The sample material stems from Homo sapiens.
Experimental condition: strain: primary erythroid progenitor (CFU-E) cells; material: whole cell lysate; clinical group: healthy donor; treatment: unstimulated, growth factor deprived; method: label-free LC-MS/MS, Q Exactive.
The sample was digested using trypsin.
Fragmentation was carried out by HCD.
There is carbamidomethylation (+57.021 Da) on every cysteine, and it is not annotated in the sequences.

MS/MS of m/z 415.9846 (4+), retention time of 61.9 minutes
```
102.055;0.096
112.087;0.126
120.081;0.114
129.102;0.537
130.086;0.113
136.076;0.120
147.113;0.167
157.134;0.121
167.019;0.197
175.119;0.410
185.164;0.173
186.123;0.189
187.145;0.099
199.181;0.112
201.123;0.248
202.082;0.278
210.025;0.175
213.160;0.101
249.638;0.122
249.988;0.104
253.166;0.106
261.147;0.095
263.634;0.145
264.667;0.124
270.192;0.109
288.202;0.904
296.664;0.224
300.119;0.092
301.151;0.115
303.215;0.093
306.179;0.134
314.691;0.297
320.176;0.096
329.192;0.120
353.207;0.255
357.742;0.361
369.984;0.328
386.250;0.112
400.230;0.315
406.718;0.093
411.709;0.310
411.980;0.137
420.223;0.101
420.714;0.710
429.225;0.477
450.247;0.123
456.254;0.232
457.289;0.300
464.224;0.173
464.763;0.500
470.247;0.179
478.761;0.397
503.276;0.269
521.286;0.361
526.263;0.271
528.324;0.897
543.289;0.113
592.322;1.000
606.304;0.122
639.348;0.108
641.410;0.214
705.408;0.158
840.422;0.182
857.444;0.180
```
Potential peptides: {"KREELSNVLAAM(ox)RK": "99%"}
Molecular formula: C69H125N23O22S; Calculated monoisotopic mass: 1659.9090 Da; Mass error: +0.2 ppm; Explained intensity: 55%; Protein: Large ribosomal subunit protein eL36 (RPL36, Q9Y3U8); Measured neutral mass: 1659.909 Da; Residues the ladder does not order: K1-E4, S6-N7
Ion assignments:
E immonium 102.055
R-17 immonium 112.087
y_1-18 129.102
y_1-17 130.086
y_1 147.113
y_4^2+ 261.147
b_4-17^2+ 263.634
y_5-64^2+ 264.667
y_5^2+ 296.664
internal SNV 301.151
y_2 303.215
b_5-17^2+ 320.176
y_6^2+ 353.207
a_3 386.250
b_7-18^2+ 420.223
b_7-17^2+ 420.714
b_7^2+ 429.225
y_3 450.247
y_4-64 457.289
b_8-17^2+ 470.247
b_8^2+ 478.761
y_9^2+ 503.276
y_4 521.286
b_4-17 526.263
y_5-64 528.324
b_4 543.289
y_5 592.322
b_5-17 639.348
y_6-64 641.410
y_6 705.408
b_7-17 840.422
b_7 857.444